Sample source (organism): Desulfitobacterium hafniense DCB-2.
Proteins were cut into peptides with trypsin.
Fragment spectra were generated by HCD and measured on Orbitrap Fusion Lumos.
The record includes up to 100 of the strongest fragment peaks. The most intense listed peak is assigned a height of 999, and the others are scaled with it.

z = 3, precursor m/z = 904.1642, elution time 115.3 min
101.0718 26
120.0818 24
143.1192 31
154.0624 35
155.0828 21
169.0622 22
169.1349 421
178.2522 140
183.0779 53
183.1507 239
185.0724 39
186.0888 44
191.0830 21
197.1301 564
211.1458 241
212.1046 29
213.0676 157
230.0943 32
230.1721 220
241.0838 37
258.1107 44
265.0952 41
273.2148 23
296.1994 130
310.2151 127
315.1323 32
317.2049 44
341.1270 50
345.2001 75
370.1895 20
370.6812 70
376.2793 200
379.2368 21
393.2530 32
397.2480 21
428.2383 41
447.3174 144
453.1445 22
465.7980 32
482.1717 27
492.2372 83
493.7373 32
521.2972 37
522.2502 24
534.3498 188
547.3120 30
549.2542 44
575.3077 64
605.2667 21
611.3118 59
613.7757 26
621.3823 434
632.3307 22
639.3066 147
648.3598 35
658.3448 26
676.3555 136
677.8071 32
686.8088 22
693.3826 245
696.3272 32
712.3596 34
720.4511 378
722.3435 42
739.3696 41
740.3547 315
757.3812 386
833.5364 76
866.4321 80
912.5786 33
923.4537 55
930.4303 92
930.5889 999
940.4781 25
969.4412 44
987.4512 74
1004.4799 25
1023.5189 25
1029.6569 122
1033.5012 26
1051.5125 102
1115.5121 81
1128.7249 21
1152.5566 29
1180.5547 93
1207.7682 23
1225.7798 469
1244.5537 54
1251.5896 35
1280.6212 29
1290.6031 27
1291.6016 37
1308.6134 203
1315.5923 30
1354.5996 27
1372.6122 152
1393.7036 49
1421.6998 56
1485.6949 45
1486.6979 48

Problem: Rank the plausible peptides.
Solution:
1. (tmt)-DM(ox)FTW(kyn)GQEAGIPVVPIVSSAK(tmt) 0.90

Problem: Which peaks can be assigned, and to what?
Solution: 376.2793 (y1), 447.3174 (y2), 534.3498 (y3), 621.3823 (y4), 720.4511 (y5), 833.5364 (y6), 930.5889 (y7), 465.7980 (y7^2), 1029.6569 (y8), 1128.7249 (y9), 1225.7798 (y10), 345.2001 (b1), 492.2372 (b2), 639.3066 (b3), 740.3547 (b4), 930.4303 (b5), 987.4512 (b6), 1115.5121 (b7), 1244.5537 (b8), 1315.5923 (b9), 1372.6122 (b10), 1485.6949 (b11), 912.5786 (y7-H2O), 1207.7682 (y10-H2O), 428.2383 (b2-CH4SO), 575.3077 (b3-CH4SO), 676.3555 (b4-CH4SO), 722.3435 (b4-H2O), 866.4321 (b5-CH4SO), 923.4537 (b6-CH4SO), 969.4412 (b6-H2O), 1051.5125 (b7-CH4SO), 1180.5547 (b8-CH4SO), 1251.5896 (b9-CH4SO), 1308.6134 (b10-CH4SO), 1354.5996 (b10-H2O), 1421.6998 (b11-CH4SO), 317.2049 (a1), 611.3118 (a3), 712.3596 (a4), 169.1349 (int PV-CO), 183.1507 (int IP-CO), 186.0888 (int GQ), 197.1301 (int PV), 211.1458 (int IP), 258.1107 (int QE), 296.1994 (int PVV), 310.2151 (int IPV), 315.1323 (int GQE), 393.2530 (int PVVP), 397.2480 (int PIVS), 101.0718 (immonium Q), 120.0818 (immonium F), 230.1721 (tag ion), 1486.6979 (b11 iso1)

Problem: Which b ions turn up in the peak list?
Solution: b1, b2, b3, b4, b5, b6, b7, b8, b9, b10 and b11.

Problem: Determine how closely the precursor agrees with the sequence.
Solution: The expected m/z is 904.1557, making the error +9.4 ppm.